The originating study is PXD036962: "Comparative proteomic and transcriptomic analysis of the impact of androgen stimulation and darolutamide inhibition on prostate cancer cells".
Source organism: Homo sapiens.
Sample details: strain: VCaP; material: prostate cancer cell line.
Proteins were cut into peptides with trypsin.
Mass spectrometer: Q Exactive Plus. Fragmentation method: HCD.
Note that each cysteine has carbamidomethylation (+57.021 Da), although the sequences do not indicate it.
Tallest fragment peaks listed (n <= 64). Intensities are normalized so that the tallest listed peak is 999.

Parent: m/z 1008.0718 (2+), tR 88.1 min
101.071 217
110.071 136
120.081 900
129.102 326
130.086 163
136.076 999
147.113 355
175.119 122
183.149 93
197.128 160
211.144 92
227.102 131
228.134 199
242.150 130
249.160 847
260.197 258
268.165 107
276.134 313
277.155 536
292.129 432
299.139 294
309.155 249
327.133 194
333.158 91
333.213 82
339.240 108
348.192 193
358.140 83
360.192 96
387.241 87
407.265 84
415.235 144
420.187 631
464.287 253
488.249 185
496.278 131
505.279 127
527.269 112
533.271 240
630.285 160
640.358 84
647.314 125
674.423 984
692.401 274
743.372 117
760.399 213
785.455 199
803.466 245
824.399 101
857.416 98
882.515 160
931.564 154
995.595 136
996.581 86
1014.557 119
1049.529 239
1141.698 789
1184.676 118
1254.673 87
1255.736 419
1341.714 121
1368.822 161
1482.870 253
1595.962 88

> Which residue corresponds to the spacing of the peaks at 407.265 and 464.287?
A gap of 57.022 fits glycine (G), residue mass 57.021.

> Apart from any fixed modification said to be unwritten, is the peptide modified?
No.

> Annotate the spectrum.
147.113 y1 | 260.197 y2 | 407.265 y3 | 464.287 y4 | 674.423 y6 | 803.466 y7 | 931.564 y8 | 1141.698 y10 | 1255.736 y11 | 1368.822 y12 | 1482.870 y13 | 1595.962 y14 | 292.129 b3 | 420.187 b4 | 533.271 b5 | 647.314 b6 | 760.399 b7 | 1341.714 b12 | 129.102 y1-H2O | 130.086 y1-NH3 | 785.455 y7-H2O | 630.285 b6-NH3 | 743.372 b7-NH3 | 857.416 b8-NH3 | 505.279 a5 | 183.149 int(PL-CO) | 211.144 int(PL) | 227.102 int(EP) | 228.134 int(IN) | 242.150 int(QI) | 268.165 int(PLG) | 276.134 int(FQ) | 333.158 int(GFQ) | 339.240 int(PLK) | 415.235 int(PLGF) | 101.071 Imm-Q | 120.081 Imm-F

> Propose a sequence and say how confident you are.
SGFQINLNPLKEPLGFIK
Reliability: secure, 99%
Not ruled out: none in contention

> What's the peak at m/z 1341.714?
m/z: 1341.714 | Ion: b12 | Description: the first 12 residues (SGFQINLNPLKE), charge 1+